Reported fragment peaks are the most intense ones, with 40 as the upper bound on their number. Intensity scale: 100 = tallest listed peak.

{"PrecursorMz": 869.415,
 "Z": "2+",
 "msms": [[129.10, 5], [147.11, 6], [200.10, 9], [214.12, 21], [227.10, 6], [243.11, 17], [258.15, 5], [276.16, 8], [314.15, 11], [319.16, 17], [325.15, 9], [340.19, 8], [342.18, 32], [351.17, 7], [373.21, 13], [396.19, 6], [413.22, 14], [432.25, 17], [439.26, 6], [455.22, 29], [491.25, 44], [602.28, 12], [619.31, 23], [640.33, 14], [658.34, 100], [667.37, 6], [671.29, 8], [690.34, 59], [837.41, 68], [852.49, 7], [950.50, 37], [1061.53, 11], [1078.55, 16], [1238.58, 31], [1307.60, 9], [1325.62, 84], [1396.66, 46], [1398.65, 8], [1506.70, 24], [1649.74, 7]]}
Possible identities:
* VNQASC(+57.02)QLFAQSQEK [99%]
Mods: carbamidomethylation on C6
Formula: C72H116N22O26S
Bond coverage: 12 of 14
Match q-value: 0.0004
Precursor neutral mass: 1736.815 Da
Stretches of unproven order: V1-N2, S12-Q13
Peak labels: 147.11 is y1; 276.16 is y2; 491.25 is y4; 619.31 is y5; 690.34 is y6; 837.41 is y7; 950.50 is y8; 1078.55 is y9; 1238.58 is y10; 1325.62 is y11; 1396.66 is y12; 214.12 is b2; 342.18 is b3; 413.22 is b4; 129.10 is y1-H2O; 258.15 is y2-H2O; 602.28 is y5-NH3; 1061.53 is y9-NH3; 1307.60 is y11-H2O; 1506.70 is y13-H2O; 325.15 is b3-NH3; 396.19 is b4-NH3; 200.10 is internal QA; 243.11 is internal NQ; 314.15 is internal NQA

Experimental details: Organism: Enterobacter cloacae. Sample details: strain: ATCC 23355; material: cell lysate; extract: streptavidin enrichment of click-labelled proteins. The peptides come from proteins digested with trypsin. Run on Q Exactive Plus. The software merged each recognised isotope cluster into one peak at charge 1.